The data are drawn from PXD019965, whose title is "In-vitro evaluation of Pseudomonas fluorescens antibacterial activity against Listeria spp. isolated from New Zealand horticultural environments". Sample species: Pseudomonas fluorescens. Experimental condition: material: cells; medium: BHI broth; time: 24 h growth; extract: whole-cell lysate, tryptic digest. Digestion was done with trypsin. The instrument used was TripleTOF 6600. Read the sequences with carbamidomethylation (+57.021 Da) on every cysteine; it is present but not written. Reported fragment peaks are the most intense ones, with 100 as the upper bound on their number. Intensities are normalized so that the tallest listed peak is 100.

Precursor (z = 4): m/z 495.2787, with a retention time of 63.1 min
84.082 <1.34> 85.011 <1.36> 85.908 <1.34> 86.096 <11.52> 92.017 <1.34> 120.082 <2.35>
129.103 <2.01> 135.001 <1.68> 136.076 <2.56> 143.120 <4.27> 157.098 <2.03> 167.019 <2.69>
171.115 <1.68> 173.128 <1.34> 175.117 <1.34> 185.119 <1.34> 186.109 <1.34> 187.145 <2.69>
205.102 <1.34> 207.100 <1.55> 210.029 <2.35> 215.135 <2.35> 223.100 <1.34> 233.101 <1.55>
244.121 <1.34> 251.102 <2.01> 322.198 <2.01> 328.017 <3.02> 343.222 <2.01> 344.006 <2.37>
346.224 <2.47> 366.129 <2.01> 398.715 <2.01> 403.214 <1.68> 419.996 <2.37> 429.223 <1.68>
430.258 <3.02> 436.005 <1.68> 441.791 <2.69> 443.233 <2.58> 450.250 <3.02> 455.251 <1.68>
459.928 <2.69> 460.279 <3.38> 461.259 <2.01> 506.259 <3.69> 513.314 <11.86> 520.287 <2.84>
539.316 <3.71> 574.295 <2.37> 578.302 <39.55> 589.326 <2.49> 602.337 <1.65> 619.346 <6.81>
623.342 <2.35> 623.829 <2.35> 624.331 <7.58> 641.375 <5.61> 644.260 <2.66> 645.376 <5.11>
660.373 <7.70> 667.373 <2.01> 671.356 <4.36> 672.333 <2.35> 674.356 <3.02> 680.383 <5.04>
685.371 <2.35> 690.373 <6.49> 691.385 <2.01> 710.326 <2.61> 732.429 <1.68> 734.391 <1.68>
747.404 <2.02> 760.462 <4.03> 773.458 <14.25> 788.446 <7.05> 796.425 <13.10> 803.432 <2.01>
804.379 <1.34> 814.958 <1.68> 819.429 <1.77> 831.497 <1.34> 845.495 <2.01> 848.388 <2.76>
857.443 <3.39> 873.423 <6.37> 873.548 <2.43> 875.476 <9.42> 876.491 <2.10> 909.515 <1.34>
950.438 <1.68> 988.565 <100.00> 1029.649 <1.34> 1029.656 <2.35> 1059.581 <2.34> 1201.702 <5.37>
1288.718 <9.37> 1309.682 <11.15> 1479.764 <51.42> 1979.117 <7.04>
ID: VYSGVLASGDGVINSVKGKK 90%
Modified residues: none
Chemical formula: C87H148N24O28
Error: -1.9 ppm
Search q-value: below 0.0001
Protein: Elongation factor G (fusA, A0A5E6TPG5)
Organism: Pseudomonas fluorescens
Precursor neutral mass: 1977.086 Da
Peak labels:
86.096: imm L/I
129.103: y1-H2O
136.076: imm Y
506.259: b5
619.346: b6
680.383: y14++
690.373: b7
760.462: y7
814.958: y17++
873.548: y8
1029.649: y10
1201.702: y12
1288.718: y13
Another precursor seems to contribute: KPALEQELGAQFR, 3+, precursor 496.27. Ions: y1 175.117, b5 539.316, y5 578.302, b6 667.373, y6 691.385